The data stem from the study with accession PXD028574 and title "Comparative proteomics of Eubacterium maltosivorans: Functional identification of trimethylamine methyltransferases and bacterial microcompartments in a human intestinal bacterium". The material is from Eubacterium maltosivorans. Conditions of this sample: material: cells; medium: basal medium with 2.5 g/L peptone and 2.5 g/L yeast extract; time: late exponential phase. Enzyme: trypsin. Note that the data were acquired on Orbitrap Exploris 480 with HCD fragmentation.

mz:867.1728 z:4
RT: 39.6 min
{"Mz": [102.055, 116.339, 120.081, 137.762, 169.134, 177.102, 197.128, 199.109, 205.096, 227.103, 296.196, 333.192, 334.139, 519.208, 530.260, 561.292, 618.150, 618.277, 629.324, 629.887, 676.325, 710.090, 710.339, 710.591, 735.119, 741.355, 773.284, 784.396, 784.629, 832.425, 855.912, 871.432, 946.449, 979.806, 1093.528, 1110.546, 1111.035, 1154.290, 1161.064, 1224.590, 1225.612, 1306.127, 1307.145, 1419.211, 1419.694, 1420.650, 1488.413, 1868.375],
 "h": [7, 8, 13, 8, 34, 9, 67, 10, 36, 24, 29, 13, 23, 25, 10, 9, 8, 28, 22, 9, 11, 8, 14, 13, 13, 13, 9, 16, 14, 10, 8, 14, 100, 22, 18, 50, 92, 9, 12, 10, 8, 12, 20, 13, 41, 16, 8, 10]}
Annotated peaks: imm(E) = 102.055 | imm(F) = 120.081 | a2 = 177.102 | b2 = 205.096 | internal-PVV = 296.196 | y3 = 333.192 | b3 = 334.139 | internal-PEYE = 519.208 | b5 = 530.260 | y5 = 561.292 | internal-PEYEV = 618.277 | b6 = 629.324 | y6 = 676.325 | y13^2 = 741.355 | y8 = 832.425 | y9 = 946.449 | y10 = 1093.528 | y19^2 = 1110.546 | y21^2 = 1224.590 | y22^2 = 1306.127
Candidate sequences: {"FGEPVVPEYEVPYHIDIMEKFNGVDLDSAR": "90%"}
Elemental formula: C158H233N37O49S; Monoisotopic mass: 3464.6599 Da; Precursor error: +0.6 ppm; Intensity explained: 46%; Backbone bonds with an ion: 14 of 29; Source protein: Serine--tRNA ligase (CPZ25_006540, A0A4P9C692); Species: Eubacterium maltosivorans; Measured neutral mass: 3464.662 Da